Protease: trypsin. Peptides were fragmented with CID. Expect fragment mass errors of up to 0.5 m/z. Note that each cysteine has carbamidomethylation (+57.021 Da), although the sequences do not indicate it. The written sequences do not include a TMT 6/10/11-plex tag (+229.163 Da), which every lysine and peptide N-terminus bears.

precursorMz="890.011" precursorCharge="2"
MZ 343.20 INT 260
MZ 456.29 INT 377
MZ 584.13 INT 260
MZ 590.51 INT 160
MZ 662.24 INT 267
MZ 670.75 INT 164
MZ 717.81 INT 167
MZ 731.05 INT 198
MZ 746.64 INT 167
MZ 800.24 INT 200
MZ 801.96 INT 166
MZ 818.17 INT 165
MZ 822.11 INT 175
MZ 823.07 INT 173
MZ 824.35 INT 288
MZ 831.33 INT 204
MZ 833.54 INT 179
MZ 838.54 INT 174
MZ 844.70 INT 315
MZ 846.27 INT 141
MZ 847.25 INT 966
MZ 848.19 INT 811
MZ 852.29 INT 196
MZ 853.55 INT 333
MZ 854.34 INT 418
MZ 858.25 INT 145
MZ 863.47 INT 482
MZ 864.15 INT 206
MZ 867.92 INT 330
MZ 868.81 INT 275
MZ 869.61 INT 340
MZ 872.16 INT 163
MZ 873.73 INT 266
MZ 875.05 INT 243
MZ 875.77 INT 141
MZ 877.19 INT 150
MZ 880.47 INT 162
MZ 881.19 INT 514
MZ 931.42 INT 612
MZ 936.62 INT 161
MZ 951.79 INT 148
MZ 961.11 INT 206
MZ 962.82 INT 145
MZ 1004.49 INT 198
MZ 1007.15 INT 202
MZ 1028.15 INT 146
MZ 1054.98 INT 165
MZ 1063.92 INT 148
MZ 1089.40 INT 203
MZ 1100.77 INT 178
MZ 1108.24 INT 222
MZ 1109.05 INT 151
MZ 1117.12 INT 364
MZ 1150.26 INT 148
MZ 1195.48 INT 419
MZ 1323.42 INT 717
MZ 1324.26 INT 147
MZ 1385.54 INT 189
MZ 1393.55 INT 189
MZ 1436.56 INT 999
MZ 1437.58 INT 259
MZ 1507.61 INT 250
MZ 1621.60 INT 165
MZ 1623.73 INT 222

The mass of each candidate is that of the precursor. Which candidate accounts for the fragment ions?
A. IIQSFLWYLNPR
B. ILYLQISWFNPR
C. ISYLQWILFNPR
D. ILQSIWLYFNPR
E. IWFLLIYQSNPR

A (IIQSFLWYLNPR). Matched b and y ions: 14 for A, 7 for B, 4 for C, 10 for D and 5 for E.

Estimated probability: 0.99
Ion assignments:
b(1)	343.20
b(2)	456.29
b(3)	584.13
y(5)	662.24
b(5)-H2O	800.24
b(5)	818.17
parent-H2O++	881.19
b(6)	931.42
y(7)	961.11
y(8)	1108.24
y(8) M+1	1109.05
y(9)	1195.48
y(10)	1323.42
y(10) M+1	1324.26
b(9)	1393.55
y(11)	1436.56
y(11) M+1	1437.58
b(10)	1507.61